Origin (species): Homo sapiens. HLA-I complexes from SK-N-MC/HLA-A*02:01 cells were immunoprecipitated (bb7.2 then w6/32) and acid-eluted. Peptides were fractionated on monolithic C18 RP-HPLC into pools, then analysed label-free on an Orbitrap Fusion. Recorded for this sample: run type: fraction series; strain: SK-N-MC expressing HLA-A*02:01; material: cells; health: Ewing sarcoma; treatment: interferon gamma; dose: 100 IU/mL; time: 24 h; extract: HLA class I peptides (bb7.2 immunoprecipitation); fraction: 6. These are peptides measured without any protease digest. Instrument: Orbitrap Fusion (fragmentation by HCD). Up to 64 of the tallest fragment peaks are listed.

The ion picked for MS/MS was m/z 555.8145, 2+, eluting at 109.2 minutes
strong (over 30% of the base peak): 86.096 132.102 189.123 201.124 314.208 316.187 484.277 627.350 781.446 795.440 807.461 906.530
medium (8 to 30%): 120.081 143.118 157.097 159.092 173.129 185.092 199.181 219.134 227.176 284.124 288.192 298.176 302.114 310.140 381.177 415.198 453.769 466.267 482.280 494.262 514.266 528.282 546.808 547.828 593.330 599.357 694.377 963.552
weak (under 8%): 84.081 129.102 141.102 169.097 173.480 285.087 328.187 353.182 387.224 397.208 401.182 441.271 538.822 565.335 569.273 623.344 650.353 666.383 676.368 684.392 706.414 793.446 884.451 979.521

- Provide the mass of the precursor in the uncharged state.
  The value is 1109.614 Da, the product of (m/z − 1.00728) and 2.

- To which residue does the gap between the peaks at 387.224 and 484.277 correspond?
  Delta = 97.053; match: proline (P) (residue mass 97.053).

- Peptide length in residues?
  Number of residues: 10.

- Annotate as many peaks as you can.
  {"y1 +L": 132.102, "y2 +S": 219.134, "y3 +P": 316.187, "y4 +A": 387.224, "y5 +P": 484.277, "y8 +WDV": 884.451, "b2 +LL": 227.176, "b4 +WD": 528.282, "b5 +V": 627.350, "b7 +PA": 795.440, "b9 +PS": 979.521, "y2-H2O": 201.124, "y3-H2O": 298.176, "y5-H2O": 466.267, "y6-H2O": 565.335, "a2": 199.181, "a5": 599.357, "p-H2O++": 546.808, "int(PA-CO)": 141.102, "int(PS-CO)": 157.097, "int(PA)": 169.097, "int(PS)": 185.092, "int(WD)": 302.114, "int(PAPS)": 353.182, "int(WDV)": 401.182, "int(LWD)": 415.198, "int(LWDV)": 514.266, "imm L/I": 86.096, "imm W": 159.092}

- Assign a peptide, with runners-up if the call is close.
  LLWDVPAPSL, probability 99%